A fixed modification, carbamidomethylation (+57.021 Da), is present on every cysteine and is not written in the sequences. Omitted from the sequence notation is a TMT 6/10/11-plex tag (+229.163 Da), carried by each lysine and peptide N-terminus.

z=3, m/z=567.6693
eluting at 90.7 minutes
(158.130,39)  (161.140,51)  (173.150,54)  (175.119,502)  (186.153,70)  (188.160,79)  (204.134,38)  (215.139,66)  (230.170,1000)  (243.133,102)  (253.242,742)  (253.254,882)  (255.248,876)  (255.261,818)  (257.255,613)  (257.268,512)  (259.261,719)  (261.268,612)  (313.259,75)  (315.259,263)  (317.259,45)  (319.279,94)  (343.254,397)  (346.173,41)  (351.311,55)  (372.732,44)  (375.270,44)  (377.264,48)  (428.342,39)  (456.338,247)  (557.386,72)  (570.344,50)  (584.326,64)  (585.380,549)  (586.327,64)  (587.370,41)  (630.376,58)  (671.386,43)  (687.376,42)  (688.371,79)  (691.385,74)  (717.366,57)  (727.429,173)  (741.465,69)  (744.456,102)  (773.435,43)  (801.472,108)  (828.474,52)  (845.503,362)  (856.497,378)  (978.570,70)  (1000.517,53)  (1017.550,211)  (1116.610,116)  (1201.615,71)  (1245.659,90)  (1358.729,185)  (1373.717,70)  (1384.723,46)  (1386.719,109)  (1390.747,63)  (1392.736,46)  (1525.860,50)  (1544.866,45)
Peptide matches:
#1 IIEVGDTPKDR, 0.99
Formula: C69[13C]8H131N17[15N]2O23
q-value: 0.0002
Protein's organism: Mytilus galloprovincialis
Fragment matches:
175.12  y1
230.17  tag ion
315.26  a1
343.25  b1
372.73  y4++
428.34  a2
456.34  b2
557.39  a3
570.34  internal PKD
585.38  b3
630.38  y3-NH3
727.43  y4-NH3
741.47  b5
744.46  y4
828.47  y5-NH3
845.50  y5
856.50  b6
1000.52  y7-NH3
1017.55  y7
1116.61  y8
1245.66  y9

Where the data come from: The analysed material came from Mytilus galloprovincialis. Experimental condition: material: oocytes; multiplexed conditions: seawater control, DMSO 1.5 M, ethylene glycol 1.5 M, each cryoprotectant with flash freezing or monitored slow freezing; fraction: 3. Enzymatic digestion was performed using trypsin. Tandem mass spectra were obtained on LTQ Orbitrap Elite.